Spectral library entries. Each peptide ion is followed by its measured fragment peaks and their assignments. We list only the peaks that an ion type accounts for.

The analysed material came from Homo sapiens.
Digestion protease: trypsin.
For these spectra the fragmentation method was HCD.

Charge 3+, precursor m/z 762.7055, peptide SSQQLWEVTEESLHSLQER
> {871.922, 1000} (y14++)
> {101.072, 790} (imm. Q)
> {778.881, 632} (y13++)
> {769.396, 592} (y6)
> {664.826, 585} (y11++)
> {714.360, 561} (y12++)
> {632.337, 546} (y5)
> {1328.646, 448} (y11)
> {316.130, 418} (int. WE)
> {928.462, 397} (y15++)
> {431.189, 382} (b4)
> {969.515, 380} (y8)
> {175.119, 317} (y1)
> {159.092, 301} (imm. W)
> {1098.556, 298} (y9)
> {257.125, 283} (int. QQ)
> {863.412, 256} (y14-NH3++)
> {1227.598, 229} (y10)
> {544.273, 224} (b5)
> {769.876, 223} (y13-H2O++)
> {102.056, 208} (imm. E)
> {285.120, 208} (b3-H2O)
> {147.077, 201} (a2)
> {110.072, 192} (imm. H)
> {201.124, 188} (int. VT)
> {983.985, 178} (y16-NH3++)
> {175.072, 176} (b2)
> {882.483, 173} (y7)
> {1427.714, 166} (y12)
> {300.171, 164} (int. LW)
> {303.130, 143} (b3)
> {415.198, 140} (y3-NH3)
> {614.301, 135} (y10++)
> {429.213, 133} (int. LWE)
> {432.221, 130} (y3)
> {992.493, 129} (y16++)
> {216.098, 125} (int. SQ)
> {862.917, 111} (y14-H2O++)
> {545.310, 110} (y4)
> {214.155, 105} (int. QL-CO)
> {173.129, 105} (int. VT-CO)
> {242.150, 105} (int. QL)
> {157.061, 92} (b2-H2O)
> {1048.015, 91} (y17-NH3++)
> {288.135, 90} (int. WE-CO)
> {549.781, 88} (y9++)
> {526.265, 85} (b5-H2O)
> {272.175, 82} (int. LW-CO)
> {229.119, 80} (int. EV)
> {385.201, 80} (y6++)
> {304.162, 77} (y2)
> {1556.767, 77} (y13)
> {983.490, 71} (y16-H2O++)
> {413.178, 70} (b4-H2O)
> {485.257, 70} (y8++)
> {414.162, 70} (b4-NH3)
Match confidence: 99%